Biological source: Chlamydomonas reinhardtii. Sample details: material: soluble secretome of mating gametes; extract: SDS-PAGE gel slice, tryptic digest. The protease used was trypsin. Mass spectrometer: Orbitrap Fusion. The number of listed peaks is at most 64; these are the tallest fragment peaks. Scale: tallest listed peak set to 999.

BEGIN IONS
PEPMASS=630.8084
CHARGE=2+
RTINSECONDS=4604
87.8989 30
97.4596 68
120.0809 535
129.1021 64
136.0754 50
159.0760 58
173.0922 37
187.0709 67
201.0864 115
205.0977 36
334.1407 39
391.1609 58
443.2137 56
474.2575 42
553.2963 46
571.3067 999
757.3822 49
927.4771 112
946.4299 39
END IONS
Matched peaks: 474.26 [y4] | 571.31 [y5] | 757.38 [y7] | 927.48 [y9] | 187.07 [b2] | 334.14 [b3] | 391.16 [b4] | 129.10 [y1-H2O] | 553.30 [y5-H2O] | 159.08 [a2] | 205.10 [int. FG] | 120.08 [immonium F]
Putative peptide: DAFGLADPPTEK
P(correct): 0.99
Could also be: none close
Mods: none; Elemental formula: C56H85N13O20; Calculated mass: 1259.6034 Da; Precursor error: -0.9 ppm; Matched intensity: 84%; Backbone bonds with an ion: 6 of 11; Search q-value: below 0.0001; Precursor neutral mass: 1259.602 Da; Residues whose order the peaks leave open: D1-A2, A6-D7, P9-K12